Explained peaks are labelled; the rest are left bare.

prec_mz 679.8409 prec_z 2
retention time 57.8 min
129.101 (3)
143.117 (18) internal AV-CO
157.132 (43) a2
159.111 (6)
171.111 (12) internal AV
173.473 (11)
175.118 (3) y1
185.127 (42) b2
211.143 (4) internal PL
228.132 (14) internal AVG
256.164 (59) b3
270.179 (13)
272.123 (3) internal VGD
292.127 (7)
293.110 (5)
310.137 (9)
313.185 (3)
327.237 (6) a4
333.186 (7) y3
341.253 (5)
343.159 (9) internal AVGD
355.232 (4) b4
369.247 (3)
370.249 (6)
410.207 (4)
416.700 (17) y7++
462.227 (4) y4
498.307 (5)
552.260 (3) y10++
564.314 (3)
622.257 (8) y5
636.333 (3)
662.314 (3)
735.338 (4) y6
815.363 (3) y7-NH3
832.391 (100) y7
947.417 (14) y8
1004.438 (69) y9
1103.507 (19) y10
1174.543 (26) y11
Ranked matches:
* AIAVGDPLC[+57.0215]EGTR | secure, 99%
Modifications: carbamidomethylation on C9; Calculated monoisotopic mass: 1357.6660 Da; Mass error: +0.9 ppm; Intensity explained: 85%; Bond coverage: 10 of 12; Protein: 4-trimethylaminobutyraldehyde dehydrogenase (ROHU_014846, A0A498NRW6); Protein's organism: Labeo rohita; Neutral mass: 1357.667 Da

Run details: Derived from Labeo rohita. Sample conditions: material: intestine tissue; treatment: vehicle (PBS injection); time: 48 hours post infection. Digestion enzyme: trypsin. Instrument and fragmentation method: Orbitrap Fusion, HCD.